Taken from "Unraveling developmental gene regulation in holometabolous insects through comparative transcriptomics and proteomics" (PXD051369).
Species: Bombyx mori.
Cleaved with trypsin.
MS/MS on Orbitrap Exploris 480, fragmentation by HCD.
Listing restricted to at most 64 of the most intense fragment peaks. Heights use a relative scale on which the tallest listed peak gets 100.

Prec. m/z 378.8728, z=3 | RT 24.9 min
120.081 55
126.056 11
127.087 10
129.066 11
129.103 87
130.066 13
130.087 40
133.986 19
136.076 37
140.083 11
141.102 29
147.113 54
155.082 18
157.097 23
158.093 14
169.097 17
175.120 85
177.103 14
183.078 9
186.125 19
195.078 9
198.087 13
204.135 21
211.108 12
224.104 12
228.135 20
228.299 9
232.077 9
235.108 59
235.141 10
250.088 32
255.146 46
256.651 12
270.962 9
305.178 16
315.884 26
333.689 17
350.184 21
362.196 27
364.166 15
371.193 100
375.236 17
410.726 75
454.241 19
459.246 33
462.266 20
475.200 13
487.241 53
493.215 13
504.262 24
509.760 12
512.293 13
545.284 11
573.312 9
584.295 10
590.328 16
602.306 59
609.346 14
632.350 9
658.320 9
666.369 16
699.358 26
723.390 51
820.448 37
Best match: VQSPGGPHTVR, near certain
Mods: none
Formula: C48H79N17O15
Matched intensity: 28%
Bonds covered: 8 of 10
Measured neutral mass: 1133.597 Da
Residues the ladder does not order: V1-Q2, T9-V10
Peak labels:
y1	175.120
y3	375.236
y4	512.293
y4^2	256.651
y5	609.346
y5^2	305.178
y6	666.369
y6^2	333.689
y7	723.390
y7^2	362.196
y8	820.448
y8^2	410.726
y9^2	454.241
b2	228.135
y1-NH3	158.093
y10-NH3^2	509.760
b2-NH3	211.108